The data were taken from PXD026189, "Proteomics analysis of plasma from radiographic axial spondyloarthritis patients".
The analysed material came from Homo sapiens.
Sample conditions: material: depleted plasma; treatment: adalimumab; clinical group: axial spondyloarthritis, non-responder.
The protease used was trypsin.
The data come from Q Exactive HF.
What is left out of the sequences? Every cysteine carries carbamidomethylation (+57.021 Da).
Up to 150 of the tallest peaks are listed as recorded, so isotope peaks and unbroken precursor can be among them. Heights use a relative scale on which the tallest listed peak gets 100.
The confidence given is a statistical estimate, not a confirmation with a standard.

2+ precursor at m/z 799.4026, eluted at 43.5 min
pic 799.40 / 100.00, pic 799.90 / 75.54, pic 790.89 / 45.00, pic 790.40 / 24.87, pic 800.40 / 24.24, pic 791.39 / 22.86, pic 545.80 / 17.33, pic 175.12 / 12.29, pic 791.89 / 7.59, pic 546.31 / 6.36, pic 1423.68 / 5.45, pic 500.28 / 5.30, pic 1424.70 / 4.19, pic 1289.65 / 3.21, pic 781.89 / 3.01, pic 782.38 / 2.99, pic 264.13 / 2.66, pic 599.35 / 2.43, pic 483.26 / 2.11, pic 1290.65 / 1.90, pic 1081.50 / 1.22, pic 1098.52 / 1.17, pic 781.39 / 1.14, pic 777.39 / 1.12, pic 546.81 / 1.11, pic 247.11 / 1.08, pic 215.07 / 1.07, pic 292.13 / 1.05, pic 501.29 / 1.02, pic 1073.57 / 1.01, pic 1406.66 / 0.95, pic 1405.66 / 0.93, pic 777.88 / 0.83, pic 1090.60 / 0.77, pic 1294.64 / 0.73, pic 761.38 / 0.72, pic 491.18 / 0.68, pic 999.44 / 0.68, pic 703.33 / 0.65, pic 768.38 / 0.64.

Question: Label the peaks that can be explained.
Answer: 175.12 y1+, 500.28 y4+, 599.35 y5+, 1090.60 y9+, 545.80 y9++, 292.13 b2+, 999.44 b8+, 1098.52 b9+, 1294.64 b11+, 1423.68 b12+, 483.26 y4-NH3+, 1073.57 y9-NH3+, 1289.65 y11-NH3+, 491.18 b4-NH3+, 1081.50 b9-NH3+, 1405.66 b12-H2O+, 1406.66 b12-NH3+, 703.33 b12-H2O++, 264.13 a2+, 790.40 p-H2O++, 790.89 p-NH3++, 799.40 p++, 501.29 y4+ isotope, 546.31 y9++ isotope, 546.81 y9++ 2nd isotope, 791.39 p-NH3++ isotope, 791.89 p-NH3++ 2nd isotope, 799.90 p++ isotope, 800.40 p++ 2nd isotope, 1290.65 y11-NH3+ isotope

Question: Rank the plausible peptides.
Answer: QYTDSTFRVPVER
Certainty: confident, 99%
Next best: nothing close

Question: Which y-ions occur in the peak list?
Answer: y1, y4, y5 and y9.

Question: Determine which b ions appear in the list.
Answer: b2, b8, b9, b11 and b12.